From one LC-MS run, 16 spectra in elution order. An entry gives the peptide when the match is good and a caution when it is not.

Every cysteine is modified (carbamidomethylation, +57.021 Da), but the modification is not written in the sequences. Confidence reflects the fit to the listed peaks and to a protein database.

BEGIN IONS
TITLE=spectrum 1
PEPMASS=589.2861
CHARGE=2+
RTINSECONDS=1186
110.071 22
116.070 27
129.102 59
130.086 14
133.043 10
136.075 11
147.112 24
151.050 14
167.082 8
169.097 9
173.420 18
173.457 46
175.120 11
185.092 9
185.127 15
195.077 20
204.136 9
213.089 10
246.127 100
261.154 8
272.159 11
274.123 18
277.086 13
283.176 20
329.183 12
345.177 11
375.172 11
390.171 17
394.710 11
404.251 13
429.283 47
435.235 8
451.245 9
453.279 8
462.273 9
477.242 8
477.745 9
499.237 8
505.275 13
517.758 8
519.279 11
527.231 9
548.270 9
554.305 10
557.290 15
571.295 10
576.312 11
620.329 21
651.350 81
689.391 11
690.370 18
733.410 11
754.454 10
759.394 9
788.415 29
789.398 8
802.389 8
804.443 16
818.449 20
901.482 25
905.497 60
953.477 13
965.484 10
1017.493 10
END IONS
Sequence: M(ox)ELHP(ox)YTVR
Confidence: 25%
Competing matches: none found
Annotated peaks: 175.12 is y(1)+, 651.35 is y(5)+, 788.42 is y(6)+, 394.71 is y(6)++, 451.25 is y(7)++, 277.09 is b(2)+, 390.17 is b(3)+, 527.23 is b(4)+, 213.09 is b(2)-CH4SO+, 499.24 is a(4)+, 557.29 is precursor-CH4SO++, 110.07 is Imm-H, 136.08 is Imm-Y

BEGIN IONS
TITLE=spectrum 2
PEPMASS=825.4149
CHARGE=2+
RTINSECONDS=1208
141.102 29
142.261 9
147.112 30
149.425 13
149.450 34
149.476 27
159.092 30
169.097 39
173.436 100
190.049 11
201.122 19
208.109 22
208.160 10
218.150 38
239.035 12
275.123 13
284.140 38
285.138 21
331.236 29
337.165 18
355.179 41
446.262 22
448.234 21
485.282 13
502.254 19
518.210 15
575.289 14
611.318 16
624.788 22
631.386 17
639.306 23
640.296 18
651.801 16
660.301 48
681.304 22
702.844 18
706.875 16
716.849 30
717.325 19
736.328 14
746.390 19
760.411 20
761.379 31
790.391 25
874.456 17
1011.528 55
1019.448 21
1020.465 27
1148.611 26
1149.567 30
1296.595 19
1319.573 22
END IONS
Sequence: APWFHHQN(deam)GKDIAK
Confidence: 98%
Competing matches: none found
Mods: deamidation on N8; Error: +2.6 ppm; Matched intensity: 50%; Protein match: glycerophosphodiester phosphodiesterase (glpQ, D5REY0)
Annotated peaks: 147.11 is y(1)+, 218.15 is y(2)+, 331.24 is y(3)+, 446.26 is y(4)+, 631.39 is y(6)+, 746.39 is y(7)+, 874.46 is y(8)+, 1011.53 is y(9)+, 169.10 is b(2)+, 355.18 is b(3)+, 502.25 is b(4)+, 639.31 is b(5)+, 1019.45 is b(8)+, 1319.57 is b(11)+, 660.30 is b(11)++, 716.85 is b(12)++, 201.12 is y(2)-NH3+, 337.17 is b(3)-H2O+, 141.10 is a(2)+, 284.14 is internal PW, 285.14 is internal FH, 518.21 is internal HHQN(deam), 159.09 is Imm-W

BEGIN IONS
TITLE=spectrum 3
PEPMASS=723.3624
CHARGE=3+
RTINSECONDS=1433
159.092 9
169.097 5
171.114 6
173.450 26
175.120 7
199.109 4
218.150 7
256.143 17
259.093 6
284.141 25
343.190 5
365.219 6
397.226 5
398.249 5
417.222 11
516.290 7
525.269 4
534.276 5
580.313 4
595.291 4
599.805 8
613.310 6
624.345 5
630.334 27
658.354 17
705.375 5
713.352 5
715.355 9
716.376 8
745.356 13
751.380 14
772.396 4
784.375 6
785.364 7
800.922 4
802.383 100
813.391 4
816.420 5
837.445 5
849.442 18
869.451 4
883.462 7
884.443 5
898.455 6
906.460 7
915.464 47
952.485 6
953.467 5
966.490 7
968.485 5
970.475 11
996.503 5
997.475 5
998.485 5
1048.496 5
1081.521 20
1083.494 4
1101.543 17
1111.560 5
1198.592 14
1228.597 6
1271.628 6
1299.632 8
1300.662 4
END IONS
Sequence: TPKKEDP(ox)ASPWLGDNVNAGR
Confidence: 20%
Competing matches: TP(ox)KKEDPASPWLGDNVNAGR - 10%
Localization is not certain.
Annotated peaks (top candidate): 175.12 is y(1)+, 417.22 is y(4)+, 516.29 is y(5)+, 630.33 is y(6)+, 745.36 is y(7)+, 802.38 is y(8)+, 915.46 is y(9)+, 1101.54 is y(10)+, 1198.59 is y(11)+, 599.81 is y(11)++, 199.11 is b(2)+, 883.46 is b(8)+, 970.48 is b(9)+, 534.28 is b(10)++, 997.48 is b(19)++, 613.31 is y(6)-NH3+, 784.38 is y(8)-H2O+, 785.36 is y(8)-NH3+, 898.46 is y(9)-NH3+, 952.49 is b(9)-H2O+, 953.47 is b(9)-NH3+, 525.27 is b(10)-H2O++, 171.11 is a(2)+, 256.14 is internal PW-CO, 284.14 is internal PW, 397.23 is internal PWL, 159.09 is Imm-W

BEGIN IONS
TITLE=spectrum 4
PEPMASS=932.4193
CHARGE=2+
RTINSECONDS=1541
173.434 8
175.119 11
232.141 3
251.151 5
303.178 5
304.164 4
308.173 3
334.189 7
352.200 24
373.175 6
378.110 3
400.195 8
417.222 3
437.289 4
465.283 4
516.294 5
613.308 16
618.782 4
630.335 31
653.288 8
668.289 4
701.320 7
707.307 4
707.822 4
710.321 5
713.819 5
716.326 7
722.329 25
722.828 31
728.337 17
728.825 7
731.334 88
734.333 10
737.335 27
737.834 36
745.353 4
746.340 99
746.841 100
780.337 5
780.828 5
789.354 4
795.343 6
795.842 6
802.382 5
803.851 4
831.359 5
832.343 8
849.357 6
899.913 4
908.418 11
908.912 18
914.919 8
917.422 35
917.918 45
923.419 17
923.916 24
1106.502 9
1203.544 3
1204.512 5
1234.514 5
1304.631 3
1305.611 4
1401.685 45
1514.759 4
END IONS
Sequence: none found

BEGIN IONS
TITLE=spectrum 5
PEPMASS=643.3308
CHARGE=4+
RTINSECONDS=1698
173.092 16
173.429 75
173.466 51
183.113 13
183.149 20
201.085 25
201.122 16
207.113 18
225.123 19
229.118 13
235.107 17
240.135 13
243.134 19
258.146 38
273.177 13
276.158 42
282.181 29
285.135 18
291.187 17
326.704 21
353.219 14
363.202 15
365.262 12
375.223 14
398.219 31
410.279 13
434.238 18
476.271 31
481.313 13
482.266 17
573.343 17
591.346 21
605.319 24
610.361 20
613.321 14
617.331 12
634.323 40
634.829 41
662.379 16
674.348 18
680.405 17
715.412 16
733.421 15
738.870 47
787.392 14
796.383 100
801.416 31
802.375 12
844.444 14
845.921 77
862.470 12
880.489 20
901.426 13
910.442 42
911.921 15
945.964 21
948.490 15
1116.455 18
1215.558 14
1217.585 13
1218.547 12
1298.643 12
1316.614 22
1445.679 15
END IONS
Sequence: (ac)-EVKPIAAEVDENERFPVETVEK
Confidence: 75%
Competing matches: EVK(ac)PIAAEVDENERFPVETVEK - 10%
Localization is not certain.
Protein match: Acyl-CoA dehydrogenase, C-terminal domain protein (bcd2, D5RDU9)
Annotated peaks (top candidate): 276.16 is y(2)+, 375.22 is y(3)+, 476.27 is y(4)+, 605.32 is y(5)+, 948.49 is y(8)+, 617.33 is y(10)++, 674.35 is y(11)++, 738.87 is y(12)++, 796.38 is y(13)++, 845.92 is y(14)++, 910.44 is y(15)++, 945.96 is y(16)++, 680.41 is b(6)+, 880.49 is b(8)+, 258.15 is y(2)-H2O+, 787.39 is y(13)-H2O++, 901.43 is y(15)-H2O++, 591.35 is b(5)-H2O+, 662.38 is b(6)-H2O+, 733.42 is b(7)-H2O+, 862.47 is b(8)-H2O+, 243.13 is a(2)+, 183.11 is internal TV-H2O, 201.12 is internal TV, 229.12 is internal EV, 282.18 is internal PIA, 353.22 is internal PIAA, 410.28 is internal KPIA, 482.27 is internal PIAAE

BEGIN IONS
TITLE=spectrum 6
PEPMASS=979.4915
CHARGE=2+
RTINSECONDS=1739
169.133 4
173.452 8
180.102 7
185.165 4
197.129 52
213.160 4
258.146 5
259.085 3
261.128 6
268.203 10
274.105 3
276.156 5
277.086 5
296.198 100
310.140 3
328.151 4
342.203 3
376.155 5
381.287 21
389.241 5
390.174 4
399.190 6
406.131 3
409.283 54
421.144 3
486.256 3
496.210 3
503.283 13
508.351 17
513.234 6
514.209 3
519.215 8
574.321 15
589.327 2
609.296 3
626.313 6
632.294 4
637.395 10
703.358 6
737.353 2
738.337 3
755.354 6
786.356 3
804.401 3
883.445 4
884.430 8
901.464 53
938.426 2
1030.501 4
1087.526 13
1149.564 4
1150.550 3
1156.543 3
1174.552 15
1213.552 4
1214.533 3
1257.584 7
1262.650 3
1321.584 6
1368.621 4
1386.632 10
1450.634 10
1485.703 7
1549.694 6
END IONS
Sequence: (+26)-LGVIVEM(ox)SGEPTEANLEK
Confidence: 90%
Competing matches: none found
Mods: an acetaldehyde adduct on the N-terminus and oxidation on M7; Error: -1.5 ppm; Matched intensity: 83%; Protein match: Elongation factor Ts (tsf, Q8R600)
Annotated peaks: 276.16 is y(2)+, 389.24 is y(3)+, 503.28 is y(4)+, 574.32 is y(5)+, 703.36 is y(6)+, 804.40 is y(7)+, 901.46 is y(8)+, 1030.50 is y(9)+, 1087.53 is y(10)+, 1174.55 is y(11)+, 1321.58 is y(12)+, 1450.63 is y(13)+, 1549.69 is y(14)+, 197.13 is b(2)+, 296.20 is b(3)+, 409.28 is b(4)+, 508.35 is b(5)+, 637.40 is b(6)+, 258.15 is y(2)-H2O+, 486.26 is y(4)-NH3+, 883.45 is y(8)-H2O+, 884.43 is y(8)-NH3+, 1156.54 is y(11)-H2O+, 1386.63 is y(13)-CH4SO+, 1485.70 is y(14)-CH4SO+, 169.13 is a(2)+, 268.20 is a(3)+, 381.29 is a(4)+, 185.17 is internal VI-CO, 213.16 is internal VI, 274.11 is internal SGE, 277.09 is internal EM(ox), 310.14 is internal EPT-H2O, 328.15 is internal EPT, 342.20 is internal IVE, 376.16 is internal VEM(ox), 399.19 is internal PTEA, 513.23 is internal PTEAN, 626.31 is internal PTEANL

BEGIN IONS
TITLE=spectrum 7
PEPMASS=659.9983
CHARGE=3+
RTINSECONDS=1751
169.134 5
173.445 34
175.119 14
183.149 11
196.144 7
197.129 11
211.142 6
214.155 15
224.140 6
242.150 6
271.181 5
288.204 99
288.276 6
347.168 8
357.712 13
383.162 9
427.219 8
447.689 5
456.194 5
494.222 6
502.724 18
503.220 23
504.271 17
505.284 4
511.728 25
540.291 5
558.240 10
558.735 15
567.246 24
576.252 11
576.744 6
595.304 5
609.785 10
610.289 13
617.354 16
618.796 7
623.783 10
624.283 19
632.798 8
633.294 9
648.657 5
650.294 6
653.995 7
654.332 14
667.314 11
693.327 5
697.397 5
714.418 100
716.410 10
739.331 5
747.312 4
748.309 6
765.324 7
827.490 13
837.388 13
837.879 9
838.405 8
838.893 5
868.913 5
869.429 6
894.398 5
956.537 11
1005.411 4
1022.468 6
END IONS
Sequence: QLLEQDEKELPITDLR + a calcium ion in place of two protons (+37.947 Da) (site open)
Confidence: 90%
Competing matches: none found
Protein match: UDP-N-acetylglucosamine 4,6-dehydratase (pseB, D5RFG3)
Annotated peaks: 175.12 is y(1)+, 288.20 is y(2)+, 504.27 is y(4)+, 617.35 is y(5)+, 714.42 is y(6)+, 357.71 is y(6)++, 827.49 is y(7)+, 956.54 is y(8)+, 868.91 is y(14)++, 242.15 is b(2)+, 650.29 is b(5)+, 765.32 is b(6)+, 511.73 is b(8)++, 576.25 is b(9)++, 632.80 is b(10)++, 271.18 is y(2)-NH3+, 697.40 is y(6)-NH3+, 224.14 is b(2)-H2O+, 747.31 is b(6)-H2O+, 1005.41 is b(8)-NH3+, 502.72 is b(8)-H2O++, 503.22 is b(8)-NH3++, 567.25 is b(9)-H2O++, 623.78 is b(10)-H2O++, 624.28 is b(10)-NH3++, 837.39 is b(14)-NH3++, 214.16 is a(2)+, 654.00 is precursor-H2O+++, 654.33 is precursor-NH3+++, 183.15 is internal LP-CO, 211.14 is internal LP, 427.22 is internal PITD, 633.29 is b(10)++ iso1

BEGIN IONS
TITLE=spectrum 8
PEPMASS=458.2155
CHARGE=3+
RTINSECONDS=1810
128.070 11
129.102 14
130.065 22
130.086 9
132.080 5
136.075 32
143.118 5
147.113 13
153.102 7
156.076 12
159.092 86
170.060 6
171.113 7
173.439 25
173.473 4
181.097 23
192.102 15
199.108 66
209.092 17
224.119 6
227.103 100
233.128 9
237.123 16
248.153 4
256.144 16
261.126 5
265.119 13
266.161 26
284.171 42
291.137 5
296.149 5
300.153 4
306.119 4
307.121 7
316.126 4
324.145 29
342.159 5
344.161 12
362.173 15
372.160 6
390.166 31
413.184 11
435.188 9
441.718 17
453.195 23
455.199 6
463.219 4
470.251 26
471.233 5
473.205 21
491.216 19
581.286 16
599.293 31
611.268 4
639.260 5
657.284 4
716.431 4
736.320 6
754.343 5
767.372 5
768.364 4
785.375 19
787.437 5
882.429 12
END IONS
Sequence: (+26)-EAYTPWEWHK
Confidence: 85%
Competing matches: none found
Mods: an acetaldehyde adduct on the N-terminus; Error: -0.1 ppm; Matched intensity: 72%; Protein match: Pseudaminic acid synthase (pseI, D5RFF8)
Annotated peaks: 147.11 is y(1)+, 284.17 is y(2)+, 470.25 is y(3)+, 599.29 is y(4)+, 300.15 is y(4)++, 785.38 is y(5)+, 882.43 is y(6)+, 441.72 is y(6)++, 227.10 is b(2)+, 390.17 is b(3)+, 491.22 is b(4)+, 129.10 is y(1)-H2O+, 130.09 is y(1)-NH3+, 266.16 is y(2)-H2O+, 581.29 is y(4)-H2O+, 767.37 is y(5)-H2O+, 209.09 is b(2)-H2O+, 372.16 is b(3)-H2O+, 473.21 is b(4)-H2O+, 128.07 is a(1)+, 199.11 is a(2)+, 362.17 is a(3)+, 463.22 is a(4)+, 237.12 is internal YT-CO, 265.12 is internal YT, 296.15 is internal WH-CO, 324.15 is internal WH, 413.18 is internal PWE, 736.32 is internal PWEWH, 136.08 is Imm-Y, 159.09 is Imm-W

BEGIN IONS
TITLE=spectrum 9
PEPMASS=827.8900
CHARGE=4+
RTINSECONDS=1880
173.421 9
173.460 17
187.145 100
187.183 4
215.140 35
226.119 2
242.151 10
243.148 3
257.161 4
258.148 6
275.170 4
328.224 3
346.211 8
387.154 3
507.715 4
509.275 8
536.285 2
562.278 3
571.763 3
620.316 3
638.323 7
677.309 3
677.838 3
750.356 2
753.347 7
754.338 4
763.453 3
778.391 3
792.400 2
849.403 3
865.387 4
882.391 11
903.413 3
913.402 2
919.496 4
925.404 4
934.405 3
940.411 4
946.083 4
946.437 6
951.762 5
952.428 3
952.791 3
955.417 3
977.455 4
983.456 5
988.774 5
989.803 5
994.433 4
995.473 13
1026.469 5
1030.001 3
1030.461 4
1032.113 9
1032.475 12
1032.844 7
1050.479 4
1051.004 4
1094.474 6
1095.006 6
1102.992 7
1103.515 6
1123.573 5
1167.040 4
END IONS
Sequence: TIIQEEFDKGALDNLTETEKLEDEYAQK and a calcium ion in place of two protons (+37.947 Da), position not fixed by the fragments
Confidence: 40%
Competing matches: none found
Annotated peaks: 275.17 is y(2)+, 346.21 is y(3)+, 509.28 is y(4)+, 638.32 is y(5)+, 753.35 is y(6)+, 882.39 is y(7)+, 995.47 is y(8)+, 1123.57 is y(9)+, 562.28 is y(9)++, 1102.99 is y(19)++, 1167.04 is y(20)++, 951.76 is y(24)+++, 994.43 is y(25)+++, 215.14 is b(2)+, 328.22 is b(3)+, 257.16 is y(2)-H2O+, 258.15 is y(2)-NH3+, 620.32 is y(5)-H2O+, 977.46 is y(8)-H2O+, 1030.46 is y(17)-NH3++, 1094.47 is y(19)-NH3++, 187.15 is a(2)+, 1103.52 is precursor+++, 242.15 is internal IQ, 387.15 is internal QEE

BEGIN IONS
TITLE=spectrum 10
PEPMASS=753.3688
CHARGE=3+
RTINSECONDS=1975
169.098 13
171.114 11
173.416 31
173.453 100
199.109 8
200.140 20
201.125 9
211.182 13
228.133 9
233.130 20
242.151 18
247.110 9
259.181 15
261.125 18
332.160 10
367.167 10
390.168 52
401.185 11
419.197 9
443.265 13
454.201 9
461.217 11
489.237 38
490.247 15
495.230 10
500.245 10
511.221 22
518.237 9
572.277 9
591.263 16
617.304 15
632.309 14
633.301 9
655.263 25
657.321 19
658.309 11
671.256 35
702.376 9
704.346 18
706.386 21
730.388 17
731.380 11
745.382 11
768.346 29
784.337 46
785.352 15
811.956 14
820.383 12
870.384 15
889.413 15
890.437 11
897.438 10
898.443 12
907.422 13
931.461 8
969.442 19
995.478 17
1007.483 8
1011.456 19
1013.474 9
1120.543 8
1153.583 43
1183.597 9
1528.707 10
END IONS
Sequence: AGIPYEVPAYSVNIICGSGM(diox)K
Confidence: 40%
Competing matches: none found
Annotated peaks: 367.17 is y(3)+, 454.20 is y(4)+, 511.22 is y(5)+, 671.26 is y(6)+, 784.34 is y(7)+, 1011.46 is y(9)+, 1528.71 is y(14)+, 242.15 is b(3)+, 730.39 is b(7)+, 247.11 is y(5)-H2O++

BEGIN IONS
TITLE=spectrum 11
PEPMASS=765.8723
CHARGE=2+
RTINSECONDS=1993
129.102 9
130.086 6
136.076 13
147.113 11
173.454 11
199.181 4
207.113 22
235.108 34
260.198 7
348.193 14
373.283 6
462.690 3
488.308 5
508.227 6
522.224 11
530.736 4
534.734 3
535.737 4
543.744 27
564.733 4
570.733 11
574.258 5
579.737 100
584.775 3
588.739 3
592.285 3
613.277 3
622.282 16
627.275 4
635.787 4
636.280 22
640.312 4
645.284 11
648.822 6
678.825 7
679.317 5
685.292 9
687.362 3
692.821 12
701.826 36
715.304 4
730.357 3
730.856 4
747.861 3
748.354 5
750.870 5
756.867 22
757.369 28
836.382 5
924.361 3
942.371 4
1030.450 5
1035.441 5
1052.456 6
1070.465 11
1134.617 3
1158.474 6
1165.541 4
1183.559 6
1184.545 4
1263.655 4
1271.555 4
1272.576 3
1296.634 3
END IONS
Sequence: AYLISEEAQDLLK plus a calcium ion in place of two protons (+37.947 Da), site not determined
Confidence: 90%
Competing matches: none found
Protein match: Acyl-CoA dehydrogenase, C-terminal domain protein (acdA, D5REL3)
Annotated peaks: 147.11 is y(1)+, 260.20 is y(2)+, 373.28 is y(3)+, 488.31 is y(4)+, 1070.47 is y(9)+, 535.74 is y(9)++, 1183.56 is y(10)+, 592.29 is y(10)++, 1296.63 is y(11)+, 648.82 is y(11)++, 730.36 is y(12)++, 235.11 is b(2)+, 348.19 is b(3)+, 715.30 is b(6)+, 1158.47 is b(10)+, 1271.56 is b(11)+, 129.10 is y(1)-H2O+, 130.09 is y(1)-NH3+, 1052.46 is y(9)-H2O+, 1165.54 is y(10)-H2O+, 640.31 is y(11)-NH3++, 207.11 is a(2)+, 756.87 is precursor-H2O++, 757.37 is precursor-NH3++, 136.08 is Imm-Y, 730.86 is y(12)++ iso1

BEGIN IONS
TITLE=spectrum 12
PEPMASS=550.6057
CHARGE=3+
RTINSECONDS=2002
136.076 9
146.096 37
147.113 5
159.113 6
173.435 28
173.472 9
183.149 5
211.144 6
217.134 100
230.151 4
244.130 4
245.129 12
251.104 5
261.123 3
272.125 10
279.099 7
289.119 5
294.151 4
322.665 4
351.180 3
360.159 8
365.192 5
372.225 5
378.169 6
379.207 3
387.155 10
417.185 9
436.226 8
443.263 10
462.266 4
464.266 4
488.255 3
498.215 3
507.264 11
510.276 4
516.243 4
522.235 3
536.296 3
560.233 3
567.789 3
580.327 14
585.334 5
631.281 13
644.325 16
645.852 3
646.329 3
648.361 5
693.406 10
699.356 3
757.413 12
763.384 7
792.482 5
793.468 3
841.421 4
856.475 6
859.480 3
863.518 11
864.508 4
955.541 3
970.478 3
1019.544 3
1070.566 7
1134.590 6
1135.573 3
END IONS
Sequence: (+26)-AFDGVDYVIHAAAM(ox)K
Confidence: 85%
Competing matches: none found
Mods: an acetaldehyde adduct on the N-terminus and oxidation on M14; Error: +2.0 ppm; Matched intensity: 63%; Protein match: UDP-N-acetylglucosamine 4,6-dehydratase (pseB, Q8R6G1)
Annotated peaks: 147.11 is y(1)+, 294.15 is y(2)+, 365.19 is y(3)+, 436.23 is y(4)+, 507.26 is y(5)+, 644.33 is y(6)+, 322.67 is y(6)++, 757.41 is y(7)+, 379.21 is y(7)++, 856.48 is y(8)+, 1019.54 is y(9)+, 510.28 is y(9)++, 1134.59 is y(10)+, 567.79 is y(10)++, 245.13 is b(2)+, 360.16 is b(3)+, 417.19 is b(4)+, 516.24 is b(5)+, 631.28 is b(6)+, 230.15 is y(2)-CH4SO+, 372.23 is y(4)-CH4SO+, 443.26 is y(5)-CH4SO+, 580.33 is y(6)-CH4SO+, 792.48 is y(8)-CH4SO+, 955.54 is y(9)-CH4SO+, 217.13 is a(2)+, 488.26 is a(5)+, 251.10 is internal DY-CO, 272.13 is internal DGV, 279.10 is internal DY, 351.18 is internal HAAA, 378.17 is internal VDY, 387.16 is internal DGVD, 136.08 is Imm-Y

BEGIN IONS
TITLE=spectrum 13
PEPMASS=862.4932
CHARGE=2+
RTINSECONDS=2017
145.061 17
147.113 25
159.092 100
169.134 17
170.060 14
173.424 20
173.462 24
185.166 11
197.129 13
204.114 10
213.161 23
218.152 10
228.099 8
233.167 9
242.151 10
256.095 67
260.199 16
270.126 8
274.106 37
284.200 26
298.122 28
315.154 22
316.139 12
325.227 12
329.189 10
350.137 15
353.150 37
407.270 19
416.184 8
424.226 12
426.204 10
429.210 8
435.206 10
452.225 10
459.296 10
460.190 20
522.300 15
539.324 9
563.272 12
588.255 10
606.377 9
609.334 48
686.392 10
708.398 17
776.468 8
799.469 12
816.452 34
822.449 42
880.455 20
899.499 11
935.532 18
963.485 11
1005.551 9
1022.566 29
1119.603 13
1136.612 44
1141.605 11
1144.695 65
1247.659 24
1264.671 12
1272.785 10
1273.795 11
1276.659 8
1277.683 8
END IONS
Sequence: (+26)-DNPVKPSLAGLFIQAK
Confidence: 85%
Competing matches: none found
Mods: an acetaldehyde adduct on the N-terminus; Error: +2.9 ppm; Matched intensity: 30%
Annotated peaks: 147.11 is y(1)+, 218.15 is y(2)+, 459.30 is y(4)+, 606.38 is y(5)+, 776.47 is y(7)+, 1144.70 is y(11)+, 1272.79 is y(12)+, 256.10 is b(2)+, 353.15 is b(3)+, 452.23 is b(4)+, 1005.55 is b(10)+, 329.19 is y(3)-NH3+, 563.27 is b(5)-NH3+, 1247.66 is b(12)-H2O+, 228.10 is a(2)+, 424.23 is a(4)+, 242.15 is internal LAG, 325.23 is internal PVK, 539.32 is internal PSLAGL, 1273.80 is y(12)+ iso1

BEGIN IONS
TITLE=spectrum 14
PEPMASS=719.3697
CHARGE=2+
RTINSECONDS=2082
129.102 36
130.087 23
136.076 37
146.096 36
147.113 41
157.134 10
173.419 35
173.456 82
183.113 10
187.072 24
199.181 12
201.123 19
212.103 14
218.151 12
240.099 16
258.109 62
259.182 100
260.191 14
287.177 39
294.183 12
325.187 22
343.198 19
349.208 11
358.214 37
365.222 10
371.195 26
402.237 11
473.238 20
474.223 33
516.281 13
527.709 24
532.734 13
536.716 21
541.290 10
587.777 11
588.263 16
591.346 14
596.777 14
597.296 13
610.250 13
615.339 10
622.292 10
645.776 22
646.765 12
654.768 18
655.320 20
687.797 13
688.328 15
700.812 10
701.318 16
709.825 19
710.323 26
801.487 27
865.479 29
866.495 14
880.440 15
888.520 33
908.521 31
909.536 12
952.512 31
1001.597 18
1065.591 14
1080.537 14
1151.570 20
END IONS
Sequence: (+26)-LFAAETAMEVTTK
Confidence: 35%
Competing matches: none found
Annotated peaks: 147.11 is y(1)+, 349.21 is y(3)+, 880.44 is y(8)+, 1080.54 is y(10)+, 1151.57 is y(11)+, 287.18 is b(2)+, 358.21 is b(3)+, 129.10 is y(1)-H2O+, 130.09 is y(1)-NH3+, 259.18 is a(2)+

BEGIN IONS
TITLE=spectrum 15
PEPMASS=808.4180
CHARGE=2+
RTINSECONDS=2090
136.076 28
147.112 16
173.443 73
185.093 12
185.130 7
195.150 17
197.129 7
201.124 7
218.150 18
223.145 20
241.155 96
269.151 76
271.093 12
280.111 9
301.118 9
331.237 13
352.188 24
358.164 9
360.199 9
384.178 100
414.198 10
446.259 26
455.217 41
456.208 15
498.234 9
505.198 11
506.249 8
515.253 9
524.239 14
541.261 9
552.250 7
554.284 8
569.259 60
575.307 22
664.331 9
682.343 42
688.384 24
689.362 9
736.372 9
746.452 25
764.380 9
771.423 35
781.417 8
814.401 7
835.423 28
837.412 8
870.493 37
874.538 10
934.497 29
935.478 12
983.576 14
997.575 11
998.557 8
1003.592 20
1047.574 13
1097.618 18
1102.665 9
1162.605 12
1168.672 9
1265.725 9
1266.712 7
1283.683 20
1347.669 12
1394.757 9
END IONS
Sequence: (+26)-LEDANLVM(ox)IEDLAK
Confidence: 90%
Competing matches: none found
Mods: an acetaldehyde adduct on the N-terminus and oxidation on M8; Error: +2.5 ppm; Matched intensity: 65%; Protein match: Pseudaminic acid synthase (pseI, D5RFF8)
Annotated peaks: 147.11 is y(1)+, 218.15 is y(2)+, 331.24 is y(3)+, 446.26 is y(4)+, 575.31 is y(5)+, 688.38 is y(6)+, 835.42 is y(7)+, 934.50 is y(8)+, 1047.57 is y(9)+, 1347.67 is y(12)+, 269.15 is b(2)+, 384.18 is b(3)+, 455.22 is b(4)+, 569.26 is b(5)+, 682.34 is b(6)+, 781.42 is b(7)+, 201.12 is y(2)-NH3+, 771.42 is y(7)-CH4SO+, 870.49 is y(8)-CH4SO+, 983.58 is y(9)-CH4SO+, 1097.62 is y(10)-CH4SO+, 1283.68 is y(12)-CH4SO+, 664.33 is b(6)-H2O+, 764.38 is b(7)-NH3+, 241.16 is a(2)+, 541.26 is a(5)+, 185.13 is internal LA, 301.12 is internal DAN, 358.16 is internal IED, 360.20 is internal LVM(ox), 414.20 is internal DANL, 505.20 is internal M(ox)IED

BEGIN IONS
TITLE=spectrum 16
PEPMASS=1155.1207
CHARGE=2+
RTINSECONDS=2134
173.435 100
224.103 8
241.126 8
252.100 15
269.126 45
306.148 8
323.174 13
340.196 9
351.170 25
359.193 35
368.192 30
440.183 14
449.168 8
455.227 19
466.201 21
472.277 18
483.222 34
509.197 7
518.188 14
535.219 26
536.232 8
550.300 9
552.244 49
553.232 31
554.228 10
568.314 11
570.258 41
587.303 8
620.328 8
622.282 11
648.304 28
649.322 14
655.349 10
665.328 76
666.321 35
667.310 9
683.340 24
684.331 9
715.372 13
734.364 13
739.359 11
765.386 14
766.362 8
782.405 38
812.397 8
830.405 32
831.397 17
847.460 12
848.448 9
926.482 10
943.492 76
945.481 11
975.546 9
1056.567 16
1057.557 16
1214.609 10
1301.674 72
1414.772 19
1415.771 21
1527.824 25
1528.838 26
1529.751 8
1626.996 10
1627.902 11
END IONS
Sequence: (+26)-QNVDSLVIIPNDKLFDLPDK
Confidence: 90%
Competing matches: none found
Mods: an acetaldehyde adduct on the N-terminus; Error: -2.0 ppm; Matched intensity: 57%; Protein match: Cell division protein FtsZ (ftsZ, D5RBA6)
Annotated peaks: 359.19 is y(3)+, 472.28 is y(4)+, 587.30 is y(5)+, 734.36 is y(6)+, 847.46 is y(7)+, 975.55 is y(8)+, 1301.67 is y(11)+, 1414.77 is y(12)+, 1527.82 is y(13)+, 269.13 is b(2)+, 368.19 is b(3)+, 483.22 is b(4)+, 570.26 is b(5)+, 683.34 is b(6)+, 782.41 is b(7)+, 252.10 is b(2)-NH3+, 351.17 is b(3)-NH3+, 466.20 is b(4)-NH3+, 552.24 is b(5)-H2O+, 553.23 is b(5)-NH3+, 665.33 is b(6)-H2O+, 666.32 is b(6)-NH3+, 765.39 is b(7)-NH3+, 241.13 is a(2)+, 340.20 is a(3)+, 455.23 is a(4)+, 568.31 is internal PNDKL, 1415.77 is y(12)+ iso1, 1528.84 is y(13)+ iso1

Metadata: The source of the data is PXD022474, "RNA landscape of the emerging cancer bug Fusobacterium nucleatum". The sample was prepared from Fusobacterium nucleatum subsp. nucleatum ATCC 23726. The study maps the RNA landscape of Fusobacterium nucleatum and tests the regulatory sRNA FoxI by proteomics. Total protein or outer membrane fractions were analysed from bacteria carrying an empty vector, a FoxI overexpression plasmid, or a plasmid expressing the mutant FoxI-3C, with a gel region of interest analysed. The sample: strain: ATCC 23726. Proteins were digested with trypsin. The peptide ions were fragmented by HCD; the mass spectrometer was Orbitrap Fusion.